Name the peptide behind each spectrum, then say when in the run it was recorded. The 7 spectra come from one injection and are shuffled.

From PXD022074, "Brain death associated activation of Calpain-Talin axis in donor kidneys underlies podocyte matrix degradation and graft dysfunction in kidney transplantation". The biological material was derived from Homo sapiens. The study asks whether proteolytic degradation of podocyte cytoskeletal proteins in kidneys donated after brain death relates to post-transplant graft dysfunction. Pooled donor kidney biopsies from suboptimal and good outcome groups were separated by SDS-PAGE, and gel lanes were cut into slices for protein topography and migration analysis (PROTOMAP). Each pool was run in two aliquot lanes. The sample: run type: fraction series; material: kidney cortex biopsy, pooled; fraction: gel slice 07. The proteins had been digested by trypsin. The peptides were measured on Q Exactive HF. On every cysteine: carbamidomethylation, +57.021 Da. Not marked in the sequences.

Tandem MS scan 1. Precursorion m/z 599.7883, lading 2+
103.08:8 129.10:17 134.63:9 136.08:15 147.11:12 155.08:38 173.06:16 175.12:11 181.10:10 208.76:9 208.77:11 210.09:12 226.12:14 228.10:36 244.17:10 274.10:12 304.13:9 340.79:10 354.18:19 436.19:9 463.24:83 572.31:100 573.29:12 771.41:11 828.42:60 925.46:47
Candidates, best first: {"DGTPGAQPSSGPK": "99%"}
Annotation:
103.08:8[?] 129.10:17[y1-18] 134.63:9[?] 136.08:15[?] 147.11:12[y1] 155.08:38[int(PG)] 173.06:16[b2] 175.12:11[?] 181.10:10[?] 208.76:9[?] 208.77:11[?] 210.09:12[?] 226.12:14[int(QP)] 228.10:36[?] 244.17:10[y2] 274.10:12[b3] 304.13:9[?] 340.79:10[?] 354.18:19[int(PGAQ)] 436.19:9[?] 463.24:83[y10^2+] 572.31:100[y6] 573.29:12[?] 771.41:11[y8] 828.42:60[y9] 925.46:47[y10]
RT (min): 21.9

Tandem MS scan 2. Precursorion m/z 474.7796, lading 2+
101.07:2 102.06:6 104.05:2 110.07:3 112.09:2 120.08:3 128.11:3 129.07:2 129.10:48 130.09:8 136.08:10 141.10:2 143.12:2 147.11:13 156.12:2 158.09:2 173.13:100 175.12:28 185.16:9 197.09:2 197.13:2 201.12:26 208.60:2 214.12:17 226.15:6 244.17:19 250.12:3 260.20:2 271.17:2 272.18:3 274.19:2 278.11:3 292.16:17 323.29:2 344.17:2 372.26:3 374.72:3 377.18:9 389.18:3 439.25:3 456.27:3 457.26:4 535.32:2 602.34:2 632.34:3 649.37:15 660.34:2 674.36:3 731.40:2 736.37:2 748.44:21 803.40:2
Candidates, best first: {"SIVNYKPK": "99%"}
Annotation:
101.07:2[?] 102.06:6[?] 104.05:2[?] 110.07:3[?] 112.09:2[?] 120.08:3[?] 128.11:3[?] 129.07:2[?] 129.10:48[y1-18] 130.09:8[y1-17] 136.08:10[immonium Y] 141.10:2[?] 143.12:2[?] 147.11:13[y1] 156.12:2[?] 158.09:2[?] 173.13:100[a2] 175.12:28[?] 185.16:9[?] 197.09:2[?] 197.13:2[?] 201.12:26[b2] 208.60:2[?] 214.12:17[int(VN)] 226.15:6[y2-18] 244.17:19[y2] 250.12:3[int(NY-28)] 260.20:2[?] 271.17:2[?] 272.18:3[?] 274.19:2[?] 278.11:3[int(NY)] 292.16:17[int(YK)] 323.29:2[?] 344.17:2[?] 372.26:3[y3] 374.72:3[y6^2+] 377.18:9[int(VNY)] 389.18:3[?] 439.25:3[?] 456.27:3[?] 457.26:4[?] 535.32:2[y4] 602.34:2[?] 632.34:3[y5-17] 649.37:15[y5] 660.34:2[?] 674.36:3[?] 731.40:2[y6-17] 736.37:2[?] 748.44:21[y6] 803.40:2[?]
RT (min): 26.4

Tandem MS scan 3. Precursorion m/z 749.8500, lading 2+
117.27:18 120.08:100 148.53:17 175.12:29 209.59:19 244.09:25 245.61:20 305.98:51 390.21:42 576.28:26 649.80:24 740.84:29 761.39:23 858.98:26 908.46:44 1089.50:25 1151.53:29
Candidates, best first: {"EAFNEFQKDQSR": "99%"}
Annotation:
117.27:18[?] 120.08:100[immonium F] 148.53:17[?] 175.12:29[y1] 209.59:19[?] 244.09:25[int(NE)] 245.61:20[?] 305.98:51[?] 390.21:42[y3] 576.28:26[y9^2+] 649.80:24[y10^2+] 740.84:29[precursor-18^2+] 761.39:23[y6] 858.98:26[?] 908.46:44[y7] 1089.50:25[?] 1151.53:29[y9]
RT (min): 31.1

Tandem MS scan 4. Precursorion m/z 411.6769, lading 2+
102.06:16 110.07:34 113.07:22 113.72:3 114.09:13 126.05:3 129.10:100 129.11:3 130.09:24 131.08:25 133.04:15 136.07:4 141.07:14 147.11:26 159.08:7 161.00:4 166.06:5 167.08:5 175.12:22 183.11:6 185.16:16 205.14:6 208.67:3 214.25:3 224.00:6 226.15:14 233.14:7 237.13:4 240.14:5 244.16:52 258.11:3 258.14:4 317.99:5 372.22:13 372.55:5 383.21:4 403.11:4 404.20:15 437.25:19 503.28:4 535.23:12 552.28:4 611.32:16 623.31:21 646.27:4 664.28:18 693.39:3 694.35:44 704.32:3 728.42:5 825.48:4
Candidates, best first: {"GTEMCPK": "99%"}
Annotation:
102.06:16[immonium E] 110.07:34[?] 113.07:22[?] 113.72:3[?] 114.09:13[?] 126.05:3[?] 129.10:100[y1-18] 129.11:3[?] 130.09:24[y1-17] 131.08:25[a2] 133.04:15[immonium C(cam)] 136.07:4[?] 141.07:14[b2-18] 147.11:26[y1] 159.08:7[b2] 161.00:4[?] 166.06:5[?] 167.08:5[?] 175.12:22[?] 183.11:6[?] 185.16:16[?] 205.14:6[?] 208.67:3[?] 214.25:3[?] 224.00:6[?] 226.15:14[y2-18] 233.14:7[?] 237.13:4[?] 240.14:5[?] 244.16:52[y2] 258.11:3[?] 258.14:4[?] 317.99:5[?] 372.22:13[?] 372.55:5[?] 383.21:4[?] 403.11:4[?] 404.20:15[y3] 437.25:19[?] 503.28:4[?] 535.23:12[y4] 552.28:4[?] 611.32:16[?] 623.31:21[?] 646.27:4[?] 664.28:18[y5] 693.39:3[?] 694.35:44[?] 704.32:3[?] 728.42:5[?] 825.48:4[?]
RT (min): 21.5

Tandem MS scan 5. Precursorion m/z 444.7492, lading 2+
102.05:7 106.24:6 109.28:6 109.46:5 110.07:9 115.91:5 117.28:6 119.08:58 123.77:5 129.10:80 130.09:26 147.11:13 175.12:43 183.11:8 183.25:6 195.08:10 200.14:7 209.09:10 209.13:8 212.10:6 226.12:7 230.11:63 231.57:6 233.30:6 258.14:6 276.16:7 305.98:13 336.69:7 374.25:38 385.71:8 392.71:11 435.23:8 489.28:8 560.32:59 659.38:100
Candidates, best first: {"TQVADAKR": "99%"}
Annotation:
102.05:7[?] 106.24:6[?] 109.28:6[?] 109.46:5[?] 110.07:9[?] 115.91:5[?] 117.28:6[?] 119.08:58[?] 123.77:5[?] 129.10:80[?] 130.09:26[?] 147.11:13[?] 175.12:43[y1] 183.11:8[?] 183.25:6[?] 195.08:10[?] 200.14:7[int(AK)] 209.09:10[?] 209.13:8[?] 212.10:6[b2-18] 226.12:7[?] 230.11:63[b2] 231.57:6[?] 233.30:6[?] 258.14:6[?] 276.16:7[?] 305.98:13[?] 336.69:7[?] 374.25:38[y3] 385.71:8[y7-17^2+] 392.71:11[?] 435.23:8[?] 489.28:8[y4] 560.32:59[y5] 659.38:100[y6]
RT (min): 18.5

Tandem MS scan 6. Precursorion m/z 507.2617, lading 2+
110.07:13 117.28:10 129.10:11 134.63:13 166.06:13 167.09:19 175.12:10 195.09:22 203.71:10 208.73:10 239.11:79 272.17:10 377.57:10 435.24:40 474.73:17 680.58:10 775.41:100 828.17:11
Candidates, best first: {"THPKDYPR": "95%"}
Annotation:
110.07:13[immonium H] 117.28:10[?] 129.10:11[?] 134.63:13[?] 166.06:13[?] 167.09:19[?] 175.12:10[y1] 195.09:22[?] 203.71:10[?] 208.73:10[?] 239.11:79[b2] 272.17:10[y2] 377.57:10[?] 435.24:40[y3] 474.73:17[?] 680.58:10[?] 775.41:100[y6] 828.17:11[?]
RT (min): 19.8

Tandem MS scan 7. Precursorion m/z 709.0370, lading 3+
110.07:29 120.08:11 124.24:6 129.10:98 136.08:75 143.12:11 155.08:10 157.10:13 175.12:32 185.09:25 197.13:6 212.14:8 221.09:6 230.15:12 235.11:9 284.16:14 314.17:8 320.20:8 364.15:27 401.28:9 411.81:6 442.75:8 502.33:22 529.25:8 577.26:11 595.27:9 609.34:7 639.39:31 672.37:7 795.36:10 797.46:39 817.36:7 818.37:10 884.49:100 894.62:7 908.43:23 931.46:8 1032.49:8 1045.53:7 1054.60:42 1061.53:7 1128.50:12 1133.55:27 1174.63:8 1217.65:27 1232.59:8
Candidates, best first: {"DSTKYAEIYGISSAHTLLR": "99%"}
Annotation:
110.07:29[immonium H] 120.08:11[?] 124.24:6[?] 129.10:98[?] 136.08:75[immonium Y] 143.12:11[?] 155.08:10[?] 157.10:13[?] 175.12:32[y1] 185.09:25[?] 197.13:6[?] 212.14:8[int(TK-18)] 221.09:6[?] 230.15:12[int(TK)] 235.11:9[int(YA)] 284.16:14[?] 314.17:8[int(AEI)] 320.20:8[y5^2+] 364.15:27[int(YAE)] 401.28:9[y3] 411.81:6[?] 442.75:8[y8^2+] 502.33:22[y4] 529.25:8[?] 577.26:11[b5-18] 595.27:9[b5] 609.34:7[y11^2+] 639.39:31[y5] 672.37:7[?] 795.36:10[b7] 797.46:39[y7] 817.36:7[?] 818.37:10[?] 884.49:100[y8] 894.62:7[?] 908.43:23[b8] 931.46:8[?] 1032.49:8[?] 1045.53:7[?] 1054.60:42[y10] 1061.53:7[?] 1128.50:12[b10] 1133.55:27[?] 1174.63:8[?] 1217.65:27[y11] 1232.59:8[?]
RT (min): 50.5